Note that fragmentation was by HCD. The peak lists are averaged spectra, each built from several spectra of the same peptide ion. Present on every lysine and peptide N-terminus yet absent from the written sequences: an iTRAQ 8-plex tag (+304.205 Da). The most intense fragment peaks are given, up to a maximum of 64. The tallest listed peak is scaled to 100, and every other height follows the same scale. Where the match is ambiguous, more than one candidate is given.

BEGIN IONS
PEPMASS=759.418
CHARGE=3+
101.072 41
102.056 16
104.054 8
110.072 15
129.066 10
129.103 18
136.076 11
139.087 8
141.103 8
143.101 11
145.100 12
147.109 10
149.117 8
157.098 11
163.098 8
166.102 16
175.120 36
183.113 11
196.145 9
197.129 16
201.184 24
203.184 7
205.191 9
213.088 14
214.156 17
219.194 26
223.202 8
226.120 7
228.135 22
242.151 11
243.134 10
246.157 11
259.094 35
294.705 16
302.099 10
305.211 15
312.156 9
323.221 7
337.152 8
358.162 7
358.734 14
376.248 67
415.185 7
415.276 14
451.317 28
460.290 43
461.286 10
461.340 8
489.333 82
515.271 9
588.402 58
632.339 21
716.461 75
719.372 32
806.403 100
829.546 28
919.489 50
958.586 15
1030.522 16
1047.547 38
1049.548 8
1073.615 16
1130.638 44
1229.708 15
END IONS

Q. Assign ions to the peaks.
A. 101.07 Q immonium, 102.06 E immonium, 129.10 internal GV-CO, 157.10 internal GV, 175.12 y1+, 214.16 internal QL-CO, 228.14 internal VQ, 242.15 internal QL, 243.13 internal LE, 246.16 y2+, 302.10 internal EDG, 305.21 intact tag, 358.16 internal LED, 376.25 b1+, 415.19 internal LEDG, 460.29 y4+, 461.29 y4+ iso1, 461.34 a2+, 489.33 b2+, 515.27 y10-H2O++, 588.40 b3+, 632.34 y6+, 716.46 b4+, 719.37 y7+, 806.40 y8+, 829.55 b5+, 919.49 y9+, 958.59 b6+, 1030.52 y10-NH3+, 1047.55 y10+, 1073.62 b7+, 1130.64 b8+, 1229.71 b9+

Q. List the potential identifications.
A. AIVQLEDGVQISSGDTLAR 0.99

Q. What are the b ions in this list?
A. b1, b2, b3, b4, b5, b6, b7, b8 and b9.